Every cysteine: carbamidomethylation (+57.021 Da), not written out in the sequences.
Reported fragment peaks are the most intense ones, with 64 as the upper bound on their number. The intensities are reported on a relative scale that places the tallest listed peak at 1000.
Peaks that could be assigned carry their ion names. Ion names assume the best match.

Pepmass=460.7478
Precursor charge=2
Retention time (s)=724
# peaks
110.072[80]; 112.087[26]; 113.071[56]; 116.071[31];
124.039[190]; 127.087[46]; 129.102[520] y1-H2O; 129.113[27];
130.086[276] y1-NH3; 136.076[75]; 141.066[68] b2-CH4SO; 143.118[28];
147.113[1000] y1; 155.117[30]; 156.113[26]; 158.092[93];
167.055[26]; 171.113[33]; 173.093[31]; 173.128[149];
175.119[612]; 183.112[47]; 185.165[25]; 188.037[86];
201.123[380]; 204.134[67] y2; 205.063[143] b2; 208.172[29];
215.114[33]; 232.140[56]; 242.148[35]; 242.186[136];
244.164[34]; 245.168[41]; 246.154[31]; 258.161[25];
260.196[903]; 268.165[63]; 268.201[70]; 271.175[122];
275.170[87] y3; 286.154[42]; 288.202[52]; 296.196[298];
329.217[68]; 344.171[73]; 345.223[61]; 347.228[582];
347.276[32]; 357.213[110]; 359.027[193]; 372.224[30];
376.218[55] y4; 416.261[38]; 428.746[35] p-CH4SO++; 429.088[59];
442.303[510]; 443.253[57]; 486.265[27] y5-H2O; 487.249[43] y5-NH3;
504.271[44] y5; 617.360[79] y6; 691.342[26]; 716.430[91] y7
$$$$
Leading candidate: GM(ox)VLQTAGK (confidence 0.99)
PTMs: oxidation on M2; Molecular formula: C38H69N11O13S; Calculated mass: 919.4797 Da; Error: +1.5 ppm; Share of listed intensity explained: 30%; Bonds covered: 7 of 8; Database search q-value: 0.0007; Measured neutral mass: 919.481 Da; Order not shown by the fragments: G1-M2

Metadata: enzyme=trypsin. The instrument was Q Exactive, and the fragmentation method was HCD.